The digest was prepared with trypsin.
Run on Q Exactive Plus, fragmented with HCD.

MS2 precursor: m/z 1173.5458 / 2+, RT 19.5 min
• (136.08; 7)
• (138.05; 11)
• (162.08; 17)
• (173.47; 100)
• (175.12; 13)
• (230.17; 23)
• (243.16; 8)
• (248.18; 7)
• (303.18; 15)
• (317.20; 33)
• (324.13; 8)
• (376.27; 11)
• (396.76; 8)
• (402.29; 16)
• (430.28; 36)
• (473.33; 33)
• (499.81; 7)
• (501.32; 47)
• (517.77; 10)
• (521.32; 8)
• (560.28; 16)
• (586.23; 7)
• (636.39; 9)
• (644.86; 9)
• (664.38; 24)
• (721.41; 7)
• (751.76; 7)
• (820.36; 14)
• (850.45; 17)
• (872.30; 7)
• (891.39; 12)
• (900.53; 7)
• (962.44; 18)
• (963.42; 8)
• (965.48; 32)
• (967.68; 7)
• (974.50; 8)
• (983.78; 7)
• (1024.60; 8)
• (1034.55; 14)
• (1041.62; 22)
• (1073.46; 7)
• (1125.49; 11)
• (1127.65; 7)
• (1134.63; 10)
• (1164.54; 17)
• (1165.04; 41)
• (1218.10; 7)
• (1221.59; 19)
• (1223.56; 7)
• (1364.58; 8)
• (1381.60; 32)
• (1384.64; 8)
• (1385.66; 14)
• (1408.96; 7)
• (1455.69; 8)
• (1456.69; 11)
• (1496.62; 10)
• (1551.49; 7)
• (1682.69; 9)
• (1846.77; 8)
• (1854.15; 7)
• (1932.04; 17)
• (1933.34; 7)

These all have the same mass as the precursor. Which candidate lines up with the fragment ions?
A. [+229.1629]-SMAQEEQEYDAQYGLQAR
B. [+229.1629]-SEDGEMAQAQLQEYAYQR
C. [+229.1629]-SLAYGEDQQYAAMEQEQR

Answer: C

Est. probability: 0.99
Marked peaks: 136.08 -> immonium Y, 175.12 -> y1+, 230.17 -> intact tag, 303.18 -> y2+, 317.20 -> b1+, 402.29 -> a2+, 430.28 -> b2+, 473.33 -> a3+, 501.32 -> b3+, 560.28 -> y4+, 636.39 -> a4+, 664.38 -> b4+, 721.41 -> b5+, 820.36 -> y6+, 850.45 -> b6+, 891.39 -> y7+, 962.44 -> y8+, 965.48 -> b7+, 1125.49 -> y9+, 1164.54 -> precursor-H2O++, 1165.04 -> precursor-NH3++, 1221.59 -> b9+, 1364.58 -> y11-NH3+, 1381.60 -> y11+, 1384.64 -> b10+, 1455.69 -> b11+, 1456.69 -> b11+ 13C, 1496.62 -> y12+, 1682.69 -> y14+